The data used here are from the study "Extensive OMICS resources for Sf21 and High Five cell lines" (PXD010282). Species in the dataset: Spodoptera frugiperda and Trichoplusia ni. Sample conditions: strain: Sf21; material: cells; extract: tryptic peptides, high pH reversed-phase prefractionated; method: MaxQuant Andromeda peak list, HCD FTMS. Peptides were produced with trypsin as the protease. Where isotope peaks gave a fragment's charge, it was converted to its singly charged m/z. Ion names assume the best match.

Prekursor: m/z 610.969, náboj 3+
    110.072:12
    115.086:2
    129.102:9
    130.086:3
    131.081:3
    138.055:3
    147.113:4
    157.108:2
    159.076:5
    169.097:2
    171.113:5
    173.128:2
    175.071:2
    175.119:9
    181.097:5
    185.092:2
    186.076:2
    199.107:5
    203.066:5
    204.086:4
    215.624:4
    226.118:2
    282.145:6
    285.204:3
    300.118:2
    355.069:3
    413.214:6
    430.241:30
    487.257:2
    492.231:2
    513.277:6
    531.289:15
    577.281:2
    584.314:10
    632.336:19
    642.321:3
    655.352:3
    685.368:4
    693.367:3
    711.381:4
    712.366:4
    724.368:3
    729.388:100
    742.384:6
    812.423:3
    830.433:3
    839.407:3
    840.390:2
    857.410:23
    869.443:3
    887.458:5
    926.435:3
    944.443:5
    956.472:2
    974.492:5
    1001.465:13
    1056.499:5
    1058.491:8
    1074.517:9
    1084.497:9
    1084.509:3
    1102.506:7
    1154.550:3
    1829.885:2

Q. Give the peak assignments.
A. 131.081: int(AS-28), 157.108: y1-18, 159.076: int(AS), 169.097: int(PA), 171.113: int(TP-28), 175.071: int(SD-28), 175.119: y1, 181.097: int(TP-18), 185.092: int(PS), 199.107: int(TP), 203.066: int(SD), 215.624: y4^2+, 285.204: b2, 300.118: int(PSD), 413.214: y4-17, 430.241: y4, 492.231: b10-18^2+, 513.277: y5-18, 531.289: y5, 584.314: b5, 632.336: y6, 655.352: b6, 711.381: y7-18, 712.366: y7-17, 724.368: b7-18, 729.388: y7, 742.384: b7, 812.423: y8-18, 830.433: y8, 839.407: b8-18, 840.390: b8-17, 857.410: b8, 869.443: y9-18, 887.458: y9, 926.435: b9-18, 944.443: b9, 956.472: y10-18, 974.492: y10, 1001.465: b10, 1074.517: a11, 1084.497: b11-18, 1102.506: b11

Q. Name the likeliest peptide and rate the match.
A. {"RKPSDASDSGTPTTPASR": "99%"}

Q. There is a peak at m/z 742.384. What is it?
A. m/z 742.384 corresponds to b7, i.e. the first 7 residues (RKPSDAS), charge 1+.